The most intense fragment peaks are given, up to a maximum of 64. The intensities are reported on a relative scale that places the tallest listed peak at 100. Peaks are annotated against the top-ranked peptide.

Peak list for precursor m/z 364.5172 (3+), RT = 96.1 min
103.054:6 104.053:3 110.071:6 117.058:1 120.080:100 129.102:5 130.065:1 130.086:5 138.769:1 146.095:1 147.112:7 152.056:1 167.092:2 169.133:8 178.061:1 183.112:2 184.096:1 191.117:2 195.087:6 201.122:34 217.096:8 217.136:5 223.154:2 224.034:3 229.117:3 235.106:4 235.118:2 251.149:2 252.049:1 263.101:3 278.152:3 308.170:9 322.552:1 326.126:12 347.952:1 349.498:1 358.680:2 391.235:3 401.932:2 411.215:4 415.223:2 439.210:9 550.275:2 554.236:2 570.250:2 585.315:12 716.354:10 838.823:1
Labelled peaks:
ion	m/z
y1 +K	147.112
y2 +M	278.152
y3 +I	391.235
y5 +GH	585.315
y6 +M	716.354
y6++	358.680
y7++ +L	415.223
b2 +FD	263.101
y1-H2O	129.102
y1-NH3	130.086
a2	235.106
int(GH-CO)	167.092
int(GH)	195.087
int(DL-CO)	201.122
int(HI-CO)	223.154
int(DL)	229.117
int(HI)	251.149
int(GHI)	308.170
int(MGH)	326.126
int(LMGH)	439.210
imm(M)	104.053
imm(H)	110.071
imm(F)	120.080
Leading candidate: FDLMGHIMK (99%)
Modified residues: none
Elemental formula: C49H78N12O12S2
Theoretical neutral mass: 1090.5304 Da
Bonds covered: 6 of 8
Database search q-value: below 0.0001
Neutral mass: 1090.530 Da

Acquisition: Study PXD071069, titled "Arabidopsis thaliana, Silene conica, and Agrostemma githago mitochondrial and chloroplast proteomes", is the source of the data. The study asks how loss of mitochondrial tRNA and ribosomal protein genes has reshaped the mitochondrial translation machinery, by comparing proteomes of purified mitochondria, purified chloroplasts and total leaf tissue across flowering plants with different mitochondrial gene content. Two biological replicates were taken per species and sample type. This subset holds the Arabidopsis thaliana purified chloroplast replicates. The sample: organism: Arabidopsis thaliana; strain: Col-0; material: purified chloroplasts from rosette leaves; time: about 9 weeks after sowing; medium: potting mix, short day (10 h light); extract: PreOmics iST lysis, S-trap tryptic digest. Cleavage enzyme: trypsin. Spectra were recorded on Q Exactive HF using HCD fragmentation.